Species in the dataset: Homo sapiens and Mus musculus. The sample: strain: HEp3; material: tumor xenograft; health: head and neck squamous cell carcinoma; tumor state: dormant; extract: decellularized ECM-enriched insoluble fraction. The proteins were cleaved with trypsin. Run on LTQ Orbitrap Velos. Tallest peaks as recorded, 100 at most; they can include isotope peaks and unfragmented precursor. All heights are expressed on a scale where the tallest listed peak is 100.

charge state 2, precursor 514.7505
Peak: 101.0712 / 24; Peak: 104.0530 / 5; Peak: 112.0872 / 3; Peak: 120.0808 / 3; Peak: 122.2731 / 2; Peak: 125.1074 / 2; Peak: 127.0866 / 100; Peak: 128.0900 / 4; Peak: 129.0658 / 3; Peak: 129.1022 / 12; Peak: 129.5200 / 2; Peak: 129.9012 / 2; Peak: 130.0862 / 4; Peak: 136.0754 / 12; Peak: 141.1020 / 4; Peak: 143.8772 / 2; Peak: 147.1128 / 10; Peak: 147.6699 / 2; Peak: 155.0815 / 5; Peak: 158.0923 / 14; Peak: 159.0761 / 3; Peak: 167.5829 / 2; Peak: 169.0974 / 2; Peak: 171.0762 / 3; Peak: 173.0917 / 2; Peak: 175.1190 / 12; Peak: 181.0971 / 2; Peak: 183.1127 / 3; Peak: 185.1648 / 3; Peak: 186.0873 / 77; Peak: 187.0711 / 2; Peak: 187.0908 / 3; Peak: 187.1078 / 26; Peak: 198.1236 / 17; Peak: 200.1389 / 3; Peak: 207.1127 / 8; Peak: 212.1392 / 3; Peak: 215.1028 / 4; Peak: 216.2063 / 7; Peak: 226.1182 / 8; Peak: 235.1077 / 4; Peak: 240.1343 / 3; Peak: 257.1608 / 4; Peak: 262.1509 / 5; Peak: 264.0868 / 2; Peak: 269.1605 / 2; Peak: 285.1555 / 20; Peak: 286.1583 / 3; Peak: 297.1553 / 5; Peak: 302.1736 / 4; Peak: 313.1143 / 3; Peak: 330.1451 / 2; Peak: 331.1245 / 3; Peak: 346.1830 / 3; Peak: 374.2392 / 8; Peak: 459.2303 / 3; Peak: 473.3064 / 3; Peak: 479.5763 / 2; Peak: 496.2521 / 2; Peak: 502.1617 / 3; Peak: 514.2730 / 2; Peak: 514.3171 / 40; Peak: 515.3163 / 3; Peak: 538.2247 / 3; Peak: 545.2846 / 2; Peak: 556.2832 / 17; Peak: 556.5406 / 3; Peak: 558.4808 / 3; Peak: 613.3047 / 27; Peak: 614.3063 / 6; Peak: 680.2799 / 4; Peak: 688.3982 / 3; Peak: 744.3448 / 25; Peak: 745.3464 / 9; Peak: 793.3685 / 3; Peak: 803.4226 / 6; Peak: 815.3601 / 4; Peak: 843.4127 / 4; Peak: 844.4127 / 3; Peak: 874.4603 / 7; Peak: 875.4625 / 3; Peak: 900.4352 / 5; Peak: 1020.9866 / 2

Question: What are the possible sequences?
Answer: (+57.02)-AGVMGPP(+15.99)GNR 90%

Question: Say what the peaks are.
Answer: 101.07 is a(1); 104.05 is imm. M; 112.09 is imm. R-NH3; 127.09 is internal-GP-CO; 128.09 is internal-GP-CO M+1; 129.07 is b(1); 155.08 is internal-GP; 158.09 is a(2); 171.08 is internal-P(+15.99)G; 175.12 is y(1); 186.09 is b(2); 187.09 is b(2) M+1; 257.16 is a(3); 285.16 is b(3); 286.16 is b(3) M+1; 346.18 is y(3); 459.23 is y(4); 556.28 is y(5); 613.30 is y(6); 614.31 is y(6) M+1; 744.34 is y(7); 745.35 is y(7) M+1; 843.41 is y(8); 844.41 is y(8) M+1; 900.44 is y(9)

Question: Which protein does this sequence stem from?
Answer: Collagen alpha-2(I) chain (Col1a2, Q01149, Mus musculus), residues 420 to 429.

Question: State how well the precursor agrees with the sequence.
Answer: The calculated m/z equals 514.7507; accordingly, the error equals -0.5 ppm.